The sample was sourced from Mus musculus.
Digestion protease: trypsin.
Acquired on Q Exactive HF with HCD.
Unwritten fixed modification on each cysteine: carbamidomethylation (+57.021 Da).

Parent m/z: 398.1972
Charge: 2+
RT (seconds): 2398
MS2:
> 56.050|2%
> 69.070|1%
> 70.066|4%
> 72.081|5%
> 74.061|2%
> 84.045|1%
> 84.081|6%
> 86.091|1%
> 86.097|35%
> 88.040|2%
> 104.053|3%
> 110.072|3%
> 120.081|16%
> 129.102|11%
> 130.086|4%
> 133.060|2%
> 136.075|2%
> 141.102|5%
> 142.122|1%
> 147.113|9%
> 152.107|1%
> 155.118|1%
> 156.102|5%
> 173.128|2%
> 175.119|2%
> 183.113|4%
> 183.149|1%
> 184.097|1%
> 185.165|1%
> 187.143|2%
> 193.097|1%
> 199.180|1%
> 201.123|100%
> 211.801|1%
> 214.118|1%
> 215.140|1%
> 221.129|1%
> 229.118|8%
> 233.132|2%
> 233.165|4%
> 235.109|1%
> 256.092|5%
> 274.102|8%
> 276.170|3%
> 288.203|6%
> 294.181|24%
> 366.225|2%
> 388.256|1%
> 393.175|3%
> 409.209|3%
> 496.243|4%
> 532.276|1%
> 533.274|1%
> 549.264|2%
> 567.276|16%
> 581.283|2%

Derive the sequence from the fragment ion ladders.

The precursor's neutral mass is 794.380 Da, given m/z 398.1972 and charge 2+.

y series, C-terminal end first, starting from the mass of water plus a proton (19.018):
y1 147.113: +128.095 = K
y2 294.181: +147.068 = F
y3 409.209: +115.028 = D
y4 496.243: +87.034 = S
y5 567.276: +71.033 = A
MH+ minus the last y ion: 228.11 = a gap that could be D + L/I, or E + V, or M + P

Result: [228.11]ASDFK, incomplete where a mass is shown.

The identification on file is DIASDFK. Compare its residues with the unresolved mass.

DI weighs 228.111, for the gap of 228.11.
Calculated mass 794.381 Da; observed 794.380 Da.

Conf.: 99%
Fragment annotation: 84.081 is imm(K-NH3), 86.097 is imm(L/I), 88.040 is a1, 120.081 is imm(F), 129.102 is y1-H2O, 130.086 is y1-NH3, 147.113 is y1, 201.123 is a2, 229.118 is b2, 256.092 is ASD-H2O internal, 274.102 is ASD internal, 276.170 is y2-H2O, 294.181 is y2, 409.209 is y3, 496.243 is y4, 549.264 is y5-H2O, 567.276 is y5